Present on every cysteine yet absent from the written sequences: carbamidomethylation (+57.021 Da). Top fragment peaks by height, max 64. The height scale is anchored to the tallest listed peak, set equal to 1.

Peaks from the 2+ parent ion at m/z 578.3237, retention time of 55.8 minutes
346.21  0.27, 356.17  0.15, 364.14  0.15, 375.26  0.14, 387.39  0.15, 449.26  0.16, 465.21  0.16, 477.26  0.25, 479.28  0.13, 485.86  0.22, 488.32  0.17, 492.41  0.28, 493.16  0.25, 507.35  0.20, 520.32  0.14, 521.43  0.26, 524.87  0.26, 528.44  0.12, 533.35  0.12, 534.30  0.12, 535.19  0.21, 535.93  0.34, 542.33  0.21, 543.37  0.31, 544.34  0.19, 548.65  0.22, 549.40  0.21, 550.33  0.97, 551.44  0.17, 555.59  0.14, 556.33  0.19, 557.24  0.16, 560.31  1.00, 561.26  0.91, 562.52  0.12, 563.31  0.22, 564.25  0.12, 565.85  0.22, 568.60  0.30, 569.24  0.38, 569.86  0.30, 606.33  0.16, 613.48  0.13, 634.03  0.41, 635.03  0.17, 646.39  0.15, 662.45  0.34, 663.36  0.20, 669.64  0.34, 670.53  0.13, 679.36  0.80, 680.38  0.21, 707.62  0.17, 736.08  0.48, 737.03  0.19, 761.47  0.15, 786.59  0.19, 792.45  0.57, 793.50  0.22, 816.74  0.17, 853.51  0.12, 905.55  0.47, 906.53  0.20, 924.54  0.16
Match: YSLLEYVLR
Reliability: 99%
PTMs: none | Elemental formula: C55H86N12O15 | Monoisotopic mass: 1154.6336 Da | Precursor error: -0.6 ppm | Bonds covered: 5 of 8 | Source protein: chorismate mutase (CHLRE_03g155200v5, A8J7L1) | Position in protein: 101-109 | Species: Chlamydomonas reinhardtii | Observed mass: 1154.633 Da | Residues whose order the peaks leave open: Y1-S2, V7-R9
Fragment annotation:
- b3-H2O, 346.21
- b3, 364.14
- y3, 387.39
- b4, 477.26
- y4, 550.33
- y4 iso1, 551.44
- parent-H2O^2+, 569.24
- b5, 606.33
- y5, 679.36
- y5 iso1, 680.38
- y6, 792.45
- y6 iso1, 793.50
- y7, 905.55
- y7 iso1, 906.53

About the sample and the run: The sample was sourced from Chlamydomonas reinhardtii. Sample details: run type: fraction series; material: whole cells; fraction: 50. Cleaved with trypsin. Fragmentation | CID. Fragment m/z values are accurate only to about 0.5.